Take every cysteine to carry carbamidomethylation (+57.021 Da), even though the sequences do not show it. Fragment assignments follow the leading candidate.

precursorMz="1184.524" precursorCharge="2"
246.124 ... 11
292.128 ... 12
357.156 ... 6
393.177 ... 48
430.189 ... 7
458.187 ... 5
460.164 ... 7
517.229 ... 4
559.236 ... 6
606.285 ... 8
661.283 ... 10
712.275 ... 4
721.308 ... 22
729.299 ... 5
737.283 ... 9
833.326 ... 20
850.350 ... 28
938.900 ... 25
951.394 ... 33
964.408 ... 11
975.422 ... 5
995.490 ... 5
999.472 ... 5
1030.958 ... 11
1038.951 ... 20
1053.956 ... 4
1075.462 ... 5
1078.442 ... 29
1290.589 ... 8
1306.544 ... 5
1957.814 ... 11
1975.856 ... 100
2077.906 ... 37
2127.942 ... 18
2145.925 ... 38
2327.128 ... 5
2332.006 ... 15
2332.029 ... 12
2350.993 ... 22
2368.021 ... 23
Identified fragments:
y2+	292.128
y3+	393.177
y5+	606.285
y6+	721.308
y7+	850.350
y8+	951.394
y11+	1290.589
b8+	737.283
b10+	964.408
b11+	1078.442
b18++	938.900
b19+	1975.856
b20++	1038.951
y7-NH3+	833.326
b19-H2O+	1957.814
b21-H2O+	2145.925
precursor+	2368.021
internal DNVT	430.189
internal EDNV	458.187
internal TEDN	460.164
Likeliest peptide: [-17.0265]-QGSTADGHINNPELTEDNVTSW
Certainty: very likely, 90%
Modifications: cyclisation to pyroglutamate on the N-terminus
Calculated mass: 2367.0251 Da
Intensity explained: 70%
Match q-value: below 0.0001
Protein match: Prepilin-type N-terminal cleavage/methylation domain-containing protein (Amuc_0745, B2UQ46)
Protein's organism: Akkermansia muciniphila
Order taken from the database: Q1-H8, I9-N10, P12-L14, S21-W22

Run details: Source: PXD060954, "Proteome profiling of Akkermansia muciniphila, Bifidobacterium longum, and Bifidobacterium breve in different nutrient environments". The biological material was derived from Akkermansia muciniphila ATCC BAA-835. Sample conditions: strain: ATCC BAA-835; treatment: monoculture; medium: BHI base medium; material: cell pellet; time: 24 h. Proteins were digested with trypsin. The experiment used timsTOF Pro as its mass spectrometer.